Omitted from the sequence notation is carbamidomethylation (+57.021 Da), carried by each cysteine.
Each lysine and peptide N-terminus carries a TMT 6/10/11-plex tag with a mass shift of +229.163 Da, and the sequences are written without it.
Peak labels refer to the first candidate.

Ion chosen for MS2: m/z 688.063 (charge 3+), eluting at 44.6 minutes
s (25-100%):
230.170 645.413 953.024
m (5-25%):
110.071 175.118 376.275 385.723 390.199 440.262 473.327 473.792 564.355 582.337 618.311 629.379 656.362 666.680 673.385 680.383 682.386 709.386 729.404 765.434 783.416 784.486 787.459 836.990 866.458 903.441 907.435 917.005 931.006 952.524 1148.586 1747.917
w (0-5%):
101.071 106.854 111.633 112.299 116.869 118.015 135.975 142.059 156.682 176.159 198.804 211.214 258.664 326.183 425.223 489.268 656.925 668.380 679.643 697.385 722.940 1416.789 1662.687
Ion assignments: 376.275 y1+, 645.413 y4+, 722.940 y11++, 787.459 y12++, 836.990 y13++, 390.199 b1+, 489.268 b2+, 618.311 b3+, 907.435 b6+, 1148.586 b8+, 709.386 b10++, 784.486 y5-NH3+, 682.386 parent-NH3+++, 101.071 imm. Q, 230.170 cleaved tag
Plausible peptides:
1. CVESTTLQIRPATK (confident, 99%)
PTMs: only the fixed ones | Calculated mass: 2061.1658 Da | Explained intensity: 31% | Bonds covered: 7 of 13 | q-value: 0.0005 | Protein: PDZ domain-containing protein (SYNPO2, A0ABI7XM53) | Position in protein: 112-125 | Protein's organism: Felis catus | Stretches of unproven order: S4-T6, L7-Q8, I9-R10, P11-T13

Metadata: The sample was taken from Felis catus. Sample conditions: material: kidney medulla. Enzymatic digestion was performed using trypsin. Measurements were performed with Orbitrap Fusion Lumos as the instrument.